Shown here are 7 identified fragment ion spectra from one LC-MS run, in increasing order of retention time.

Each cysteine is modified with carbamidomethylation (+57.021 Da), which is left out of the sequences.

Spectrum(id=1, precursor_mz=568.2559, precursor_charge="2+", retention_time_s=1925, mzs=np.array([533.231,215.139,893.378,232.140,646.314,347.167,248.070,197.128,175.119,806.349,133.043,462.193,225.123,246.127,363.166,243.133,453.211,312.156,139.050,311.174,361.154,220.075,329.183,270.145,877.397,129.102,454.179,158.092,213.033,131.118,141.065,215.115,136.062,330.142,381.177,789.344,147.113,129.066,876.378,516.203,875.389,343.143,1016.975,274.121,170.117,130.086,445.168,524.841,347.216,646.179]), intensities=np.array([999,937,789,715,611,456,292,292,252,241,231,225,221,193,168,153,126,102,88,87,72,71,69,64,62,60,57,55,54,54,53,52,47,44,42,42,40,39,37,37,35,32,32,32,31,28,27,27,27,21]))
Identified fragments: imm. C(cam) at 133.04 | y1-NH3 at 158.09 | y1 at 175.12 | y2-NH3 at 215.12 | a2 at 215.14 | SC-CO internal at 220.08 | b2-H2O at 225.12 | y2 at 232.14 | b2 at 243.13 | CI-CO internal at 246.13 | SC internal at 248.07 | CI internal at 274.12 | b3-H2O at 312.16 | y3-NH3 at 330.14 | LSC-H2O internal at 343.14 | y3 at 347.17 | LSC internal at 361.15 | y4-NH3 at 445.17 | y4 at 462.19 | y5-NH3 at 516.20 | y5 at 533.23 | y6 at 646.31 | b7 at 789.34 | y7 at 806.35 | y8 at 893.38
Interpretation: ELSCIADDGR
Posterior probability: 0.99
Chemical formula: C44H74N14O19S
Species: Cupriavidus metallidurans

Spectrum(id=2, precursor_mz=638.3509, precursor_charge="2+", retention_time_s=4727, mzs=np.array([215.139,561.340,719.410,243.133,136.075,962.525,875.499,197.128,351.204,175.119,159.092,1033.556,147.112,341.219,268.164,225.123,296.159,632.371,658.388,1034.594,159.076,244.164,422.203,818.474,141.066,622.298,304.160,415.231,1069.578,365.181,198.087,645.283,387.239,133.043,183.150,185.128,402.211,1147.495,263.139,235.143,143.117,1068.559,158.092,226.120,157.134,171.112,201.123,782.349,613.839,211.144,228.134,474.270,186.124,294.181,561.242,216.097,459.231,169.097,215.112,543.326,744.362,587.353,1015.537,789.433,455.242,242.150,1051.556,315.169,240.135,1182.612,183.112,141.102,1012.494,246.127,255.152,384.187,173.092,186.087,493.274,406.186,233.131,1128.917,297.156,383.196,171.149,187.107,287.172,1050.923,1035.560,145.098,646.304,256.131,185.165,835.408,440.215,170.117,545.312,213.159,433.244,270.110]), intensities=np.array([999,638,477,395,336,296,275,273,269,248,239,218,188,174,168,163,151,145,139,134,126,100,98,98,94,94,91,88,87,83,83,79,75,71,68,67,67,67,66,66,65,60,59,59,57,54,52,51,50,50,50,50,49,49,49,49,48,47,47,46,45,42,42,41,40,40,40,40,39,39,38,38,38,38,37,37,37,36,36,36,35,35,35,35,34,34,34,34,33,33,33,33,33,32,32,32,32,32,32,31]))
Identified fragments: AS-H2O internal at 141.07 | AP-CO internal at 141.10 | IG-CO internal at 143.12 | y1 at 147.11 | LA-CO internal at 157.13 | AS internal at 159.08 | AP internal at 169.10 | IG internal at 171.11 | PI-CO internal at 183.15 | LA internal at 185.13 | VS internal at 187.11 | ASG-H2O internal at 198.09 | PI internal at 211.14 | a2 at 215.14 | ASG internal at 216.10 | b2-H2O at 225.12 | b2 at 243.13 | SAP internal at 256.13 | PIG internal at 268.16 | y2 at 294.18 | b3-H2O at 296.16 | y3 at 351.20 | b4-H2O at 383.20 | PIGF internal at 415.23 | b5-H2O at 440.22 | y5 at 561.34 | y6 at 632.37 | y7 at 719.41 | y8 at 818.47 | y9 at 875.50 | y10 at 962.53 | y11-H2O at 1015.54 | y11 at 1033.56
Interpretation: ELASGVSAPIGFK
Posterior probability: 0.99
Chemical formula: C58H94N14O18
Species: Cupriavidus metallidurans

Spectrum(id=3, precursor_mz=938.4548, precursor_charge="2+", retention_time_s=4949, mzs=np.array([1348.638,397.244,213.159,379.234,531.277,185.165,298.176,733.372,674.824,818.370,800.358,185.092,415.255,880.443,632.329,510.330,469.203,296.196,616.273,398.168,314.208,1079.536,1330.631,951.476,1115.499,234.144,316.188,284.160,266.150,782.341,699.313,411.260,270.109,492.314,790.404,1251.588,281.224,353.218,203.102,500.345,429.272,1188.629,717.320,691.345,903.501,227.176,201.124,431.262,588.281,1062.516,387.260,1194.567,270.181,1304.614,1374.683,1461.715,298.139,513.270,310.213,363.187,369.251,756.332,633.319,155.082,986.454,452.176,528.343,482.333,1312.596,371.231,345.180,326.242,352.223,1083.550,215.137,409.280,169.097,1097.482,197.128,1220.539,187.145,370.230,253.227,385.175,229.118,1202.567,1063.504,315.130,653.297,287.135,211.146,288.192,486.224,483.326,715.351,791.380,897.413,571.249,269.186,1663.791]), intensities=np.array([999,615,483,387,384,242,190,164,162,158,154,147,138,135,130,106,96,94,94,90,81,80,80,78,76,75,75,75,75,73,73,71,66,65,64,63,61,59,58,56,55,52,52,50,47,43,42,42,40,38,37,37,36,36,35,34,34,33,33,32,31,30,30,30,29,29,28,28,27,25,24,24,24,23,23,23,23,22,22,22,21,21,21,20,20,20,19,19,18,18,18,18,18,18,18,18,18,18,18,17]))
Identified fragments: a2 at 201.12 | b2 at 229.12 | y4 at 431.26 | y6 at 691.35 | y7 at 790.40 | y8 at 903.50 | y11 at 1188.63 | y13 at 1374.68
Interpretation: LDDGTGEGEVLVMEGQVK
Posterior probability: 0.90
Chemical formula: C78H130N20O31S
Species: Cupriavidus metallidurans
Probably co-isolated: IVTTIPGDQAFTTPAESK, 2+, precursor 938.49. Ions: b2 at 213.16 | y2 at 234.14 | b3 at 314.21 | y3 at 363.19 | b4 at 415.26 | b5 at 528.34 | y5 at 531.28 | y6 at 632.33 | y7 at 733.37 | y8 at 880.44 | y9 at 951.48 | y10 at 1079.54 | y11 at 1194.57 | y12 at 1251.59 | y13 at 1348.64 | y14 at 1461.72

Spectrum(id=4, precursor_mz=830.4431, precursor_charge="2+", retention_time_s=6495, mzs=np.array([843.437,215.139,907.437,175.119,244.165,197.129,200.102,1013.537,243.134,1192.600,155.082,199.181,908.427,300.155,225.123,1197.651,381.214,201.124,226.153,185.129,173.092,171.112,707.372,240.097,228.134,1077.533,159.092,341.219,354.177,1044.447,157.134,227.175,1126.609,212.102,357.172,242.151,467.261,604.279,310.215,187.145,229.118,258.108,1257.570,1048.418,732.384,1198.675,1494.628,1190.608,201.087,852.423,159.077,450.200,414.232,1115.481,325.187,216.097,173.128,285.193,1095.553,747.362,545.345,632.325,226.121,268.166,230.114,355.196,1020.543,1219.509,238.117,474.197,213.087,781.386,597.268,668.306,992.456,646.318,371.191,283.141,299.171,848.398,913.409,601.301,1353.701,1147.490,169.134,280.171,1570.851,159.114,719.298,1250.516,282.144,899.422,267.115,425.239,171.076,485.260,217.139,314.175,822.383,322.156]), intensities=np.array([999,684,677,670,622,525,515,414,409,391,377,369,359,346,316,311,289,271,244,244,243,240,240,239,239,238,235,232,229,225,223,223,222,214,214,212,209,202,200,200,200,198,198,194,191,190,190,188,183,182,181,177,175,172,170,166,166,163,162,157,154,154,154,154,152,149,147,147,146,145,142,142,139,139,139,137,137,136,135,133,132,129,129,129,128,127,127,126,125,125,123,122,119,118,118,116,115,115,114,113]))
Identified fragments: y1 at 175.12 | a2 at 215.14 | b2-H2O at 225.12 | b2 at 243.13 | b3-H2O at 282.14 | b3 at 300.16 | b4-H2O at 381.21 | y7-CH4SO at 843.44 | y7 at 907.44 | y9-CH4SO at 1013.54 | y9 at 1077.53 | y10 at 1190.61
Interpretation: ELGVALGLPPEM(+15.99)VYR
Posterior probability: 0.90
Chemical formula: C75H122N18O22S
Species: Cupriavidus metallidurans

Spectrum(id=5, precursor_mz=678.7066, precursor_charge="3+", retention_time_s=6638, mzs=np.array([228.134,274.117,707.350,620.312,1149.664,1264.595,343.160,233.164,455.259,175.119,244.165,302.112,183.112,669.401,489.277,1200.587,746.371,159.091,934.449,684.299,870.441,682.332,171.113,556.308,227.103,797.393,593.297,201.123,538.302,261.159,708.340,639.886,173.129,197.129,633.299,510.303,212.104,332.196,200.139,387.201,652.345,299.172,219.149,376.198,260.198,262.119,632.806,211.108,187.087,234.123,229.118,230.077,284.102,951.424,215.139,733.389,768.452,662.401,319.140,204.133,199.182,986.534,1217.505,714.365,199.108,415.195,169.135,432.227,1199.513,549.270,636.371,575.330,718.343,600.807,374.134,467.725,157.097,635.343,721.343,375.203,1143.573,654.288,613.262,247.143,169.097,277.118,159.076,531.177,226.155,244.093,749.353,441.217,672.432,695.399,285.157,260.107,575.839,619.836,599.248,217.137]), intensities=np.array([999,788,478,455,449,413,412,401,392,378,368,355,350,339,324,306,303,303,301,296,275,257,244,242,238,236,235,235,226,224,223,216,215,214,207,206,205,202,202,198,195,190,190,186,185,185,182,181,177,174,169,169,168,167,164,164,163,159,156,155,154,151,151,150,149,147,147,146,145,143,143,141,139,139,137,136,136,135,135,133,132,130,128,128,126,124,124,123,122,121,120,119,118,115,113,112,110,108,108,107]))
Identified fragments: imm. W at 159.09 | y2-H2O at 226.16 | y4²⁺ at 228.13 | y2 at 244.17 | a2 at 274.12 | b2-H2O at 284.10 | GVQ internal at 285.16 | b2 at 302.11 | NDL internal at 343.16 | y4 at 455.26 | b4 at 531.18 | y5-H2O at 538.30 | y5 at 556.31 | y11²⁺ at 575.33 | y6 at 669.40 | y7 at 768.45 | y11 at 1149.66
Interpretation: DWNDLIKPGVQVITPNPK
Posterior probability: 0.90
Chemical formula: C93H148N24O27
Species: Cupriavidus metallidurans
Probably co-isolated: LNFGIGAVGSSVHLAGDM(+15.99)FK, 3+, precursor 679.35. Ions: b3 at 375.20 | y3 at 441.22 | y5 at 613.26 | y6 at 684.30 | y12 at 1264.60

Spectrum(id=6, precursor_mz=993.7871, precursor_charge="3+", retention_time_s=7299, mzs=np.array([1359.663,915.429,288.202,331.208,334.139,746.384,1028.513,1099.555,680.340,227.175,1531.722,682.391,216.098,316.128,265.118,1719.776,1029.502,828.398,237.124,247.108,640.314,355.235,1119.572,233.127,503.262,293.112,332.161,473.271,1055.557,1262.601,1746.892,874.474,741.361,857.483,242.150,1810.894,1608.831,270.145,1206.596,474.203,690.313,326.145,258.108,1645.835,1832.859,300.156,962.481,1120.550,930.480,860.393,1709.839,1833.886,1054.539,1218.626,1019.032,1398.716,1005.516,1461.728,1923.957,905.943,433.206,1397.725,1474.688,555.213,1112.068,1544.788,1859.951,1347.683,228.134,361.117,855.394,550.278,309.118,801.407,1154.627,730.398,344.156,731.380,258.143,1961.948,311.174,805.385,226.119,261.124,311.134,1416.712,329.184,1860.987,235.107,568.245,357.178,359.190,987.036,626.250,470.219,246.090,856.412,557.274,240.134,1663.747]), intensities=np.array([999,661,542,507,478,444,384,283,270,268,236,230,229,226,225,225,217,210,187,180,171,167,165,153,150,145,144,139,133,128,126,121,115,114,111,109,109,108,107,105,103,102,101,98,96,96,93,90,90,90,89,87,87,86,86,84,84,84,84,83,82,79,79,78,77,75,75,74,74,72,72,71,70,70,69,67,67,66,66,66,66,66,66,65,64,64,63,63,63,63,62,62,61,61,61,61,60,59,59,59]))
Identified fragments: PY-CO internal at 233.13 | YA internal at 235.11 | a2 at 237.12 | SVA-H2O internal at 240.13 | VAA internal at 242.15 | GMG internal at 246.09 | b2-H2O at 247.11 | AAD internal at 258.11 | SVA internal at 258.14 | PY internal at 261.12 | b2 at 265.12 | YE internal at 293.11 | ELG internal at 300.16 | STH internal at 326.15 | SVAA internal at 329.18 | y3 at 331.21 | PYA internal at 332.16 | b3-H2O at 334.14 | VAAD internal at 357.18 | TSVA internal at 359.19 | GMGD internal at 361.12 | b4-H2O at 433.21 | y5 at 503.26 | y11²⁺ at 550.28 | y6 at 640.31 | y13²⁺ at 680.34 | b7-H2O at 690.31 | y7 at 741.36 | y8 at 828.40 | b8 at 855.39 | y17²⁺ at 860.39 | y9 at 915.43 | y10 at 1028.51 | y11 at 1099.56 | y12 at 1262.60 | y13 at 1359.66 | y14 at 1474.69 | y15 at 1531.72 | y17 at 1719.78 | y18 at 1832.86
Interpretation: YTSVAADFYELGMGDPYAISSTHGDGVR
Posterior probability: 0.99
Chemical formula: C131H191N33O45S
Species: Cupriavidus metallidurans

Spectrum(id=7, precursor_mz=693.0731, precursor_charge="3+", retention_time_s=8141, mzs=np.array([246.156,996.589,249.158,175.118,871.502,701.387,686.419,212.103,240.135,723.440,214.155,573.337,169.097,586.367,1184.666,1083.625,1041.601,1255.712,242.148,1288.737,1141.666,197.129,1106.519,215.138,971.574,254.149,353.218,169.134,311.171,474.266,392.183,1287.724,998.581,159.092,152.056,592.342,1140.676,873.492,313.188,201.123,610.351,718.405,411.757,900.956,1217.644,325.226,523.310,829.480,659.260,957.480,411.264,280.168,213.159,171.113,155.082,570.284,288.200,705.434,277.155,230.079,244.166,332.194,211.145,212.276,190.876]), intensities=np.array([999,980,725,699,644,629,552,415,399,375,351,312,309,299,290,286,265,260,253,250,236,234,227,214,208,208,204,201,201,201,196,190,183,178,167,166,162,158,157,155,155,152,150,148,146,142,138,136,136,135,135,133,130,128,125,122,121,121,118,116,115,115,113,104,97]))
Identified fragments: y1 at 175.12 | a2 at 214.16 | b2 at 242.15 | y2 at 246.16 | PNV internal at 311.17 | b3 at 313.19 | y4 at 474.27 | y5 at 573.34 | b6-H2O at 592.34 | b6 at 610.35 | y6 at 686.42 | b7-H2O at 705.43 | b7 at 723.44 | y9 at 996.59 | y10 at 1083.63 | y11 at 1184.67 | y12 at 1255.71
Interpretation: QLAPVTLVATSPNVLVIDAR
Posterior probability: 0.99
Chemical formula: C93H161N25O28
Species: Cupriavidus metallidurans
Probably co-isolated: YLDMGAHFVAVGIDNALLR, 3+, precursor 692.36. Ions: b2 at 277.16 | b3 at 392.18 | y5 at 586.37 | y8 at 871.50 | y10 at 1041.60 | y11 at 1140.68

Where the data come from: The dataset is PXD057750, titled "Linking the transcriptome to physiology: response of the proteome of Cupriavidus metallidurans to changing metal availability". Species: Cupriavidus metallidurans CH34. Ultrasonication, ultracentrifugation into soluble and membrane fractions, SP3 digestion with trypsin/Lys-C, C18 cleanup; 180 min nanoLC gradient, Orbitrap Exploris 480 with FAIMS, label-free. Recorded for this sample: medium: Tris-buffered mineral salt medium with sodium gluconate. The peptides come from proteins digested with trypsin. Note that the data were acquired on Orbitrap Exploris 480 with HCD fragmentation.